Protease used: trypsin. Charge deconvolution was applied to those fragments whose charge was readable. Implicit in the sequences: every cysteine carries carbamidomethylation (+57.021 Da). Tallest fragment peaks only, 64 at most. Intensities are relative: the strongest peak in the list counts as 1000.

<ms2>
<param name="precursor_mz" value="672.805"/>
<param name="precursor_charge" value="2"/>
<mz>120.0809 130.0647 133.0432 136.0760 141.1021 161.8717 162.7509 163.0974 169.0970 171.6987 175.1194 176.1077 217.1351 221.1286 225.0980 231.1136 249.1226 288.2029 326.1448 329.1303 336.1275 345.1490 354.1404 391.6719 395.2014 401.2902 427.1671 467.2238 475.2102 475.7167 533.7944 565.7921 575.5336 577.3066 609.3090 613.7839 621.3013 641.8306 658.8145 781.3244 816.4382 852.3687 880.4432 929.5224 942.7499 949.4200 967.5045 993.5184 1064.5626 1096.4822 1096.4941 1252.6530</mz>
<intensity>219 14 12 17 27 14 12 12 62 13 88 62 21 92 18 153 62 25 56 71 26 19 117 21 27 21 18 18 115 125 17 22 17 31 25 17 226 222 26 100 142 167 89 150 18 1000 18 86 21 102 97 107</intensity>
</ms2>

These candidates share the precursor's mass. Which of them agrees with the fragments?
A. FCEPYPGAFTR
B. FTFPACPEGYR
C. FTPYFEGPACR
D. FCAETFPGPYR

FTFPACPEGYR, listed as B.

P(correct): 99%
Matched peaks: 120.0809: imm(F), 133.0432: imm(C(cam)), 136.0760: imm(Y), 141.1021: internal-PA-CO, 169.0970: internal-PA, 175.1194: y1, 221.1286: a2, 231.1136: b2-H2O, 249.1226: b2, 395.2014: y3, 475.2102: y8++, 475.7167: y8++ iso1, 621.3013: y5, 781.3244: y6, 852.3687: y7, 949.4200: y8, 1096.4822: y9